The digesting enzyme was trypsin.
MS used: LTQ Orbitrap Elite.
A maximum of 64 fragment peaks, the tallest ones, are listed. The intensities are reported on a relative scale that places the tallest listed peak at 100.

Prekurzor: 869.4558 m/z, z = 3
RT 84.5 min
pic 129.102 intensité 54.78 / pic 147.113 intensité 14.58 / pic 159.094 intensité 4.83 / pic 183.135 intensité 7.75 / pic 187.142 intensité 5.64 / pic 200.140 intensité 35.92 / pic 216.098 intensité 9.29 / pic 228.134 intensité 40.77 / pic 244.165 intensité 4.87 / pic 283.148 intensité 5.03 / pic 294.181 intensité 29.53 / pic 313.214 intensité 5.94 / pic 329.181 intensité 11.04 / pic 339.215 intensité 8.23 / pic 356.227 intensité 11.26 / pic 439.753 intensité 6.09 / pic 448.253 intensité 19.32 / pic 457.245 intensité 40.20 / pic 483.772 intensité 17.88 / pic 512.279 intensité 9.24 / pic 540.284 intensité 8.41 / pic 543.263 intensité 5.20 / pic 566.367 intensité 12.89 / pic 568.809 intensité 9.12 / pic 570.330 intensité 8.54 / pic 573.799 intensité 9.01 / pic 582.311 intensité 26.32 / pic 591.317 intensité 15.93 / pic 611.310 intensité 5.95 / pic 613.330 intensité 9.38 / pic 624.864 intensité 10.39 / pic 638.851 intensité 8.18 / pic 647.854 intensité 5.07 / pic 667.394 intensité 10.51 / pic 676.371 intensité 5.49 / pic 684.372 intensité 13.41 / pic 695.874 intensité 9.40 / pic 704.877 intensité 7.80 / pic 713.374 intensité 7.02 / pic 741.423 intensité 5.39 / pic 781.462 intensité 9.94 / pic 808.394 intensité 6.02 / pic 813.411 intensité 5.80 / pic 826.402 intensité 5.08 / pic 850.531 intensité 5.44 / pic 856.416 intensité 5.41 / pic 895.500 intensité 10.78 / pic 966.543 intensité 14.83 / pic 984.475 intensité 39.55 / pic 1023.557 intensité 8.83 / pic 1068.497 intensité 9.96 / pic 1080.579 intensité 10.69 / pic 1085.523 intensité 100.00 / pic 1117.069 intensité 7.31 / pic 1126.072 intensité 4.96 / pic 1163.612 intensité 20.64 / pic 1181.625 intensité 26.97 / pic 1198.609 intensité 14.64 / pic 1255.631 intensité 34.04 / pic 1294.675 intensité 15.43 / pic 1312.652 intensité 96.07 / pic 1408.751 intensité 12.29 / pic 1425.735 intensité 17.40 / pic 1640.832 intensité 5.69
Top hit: no reliable match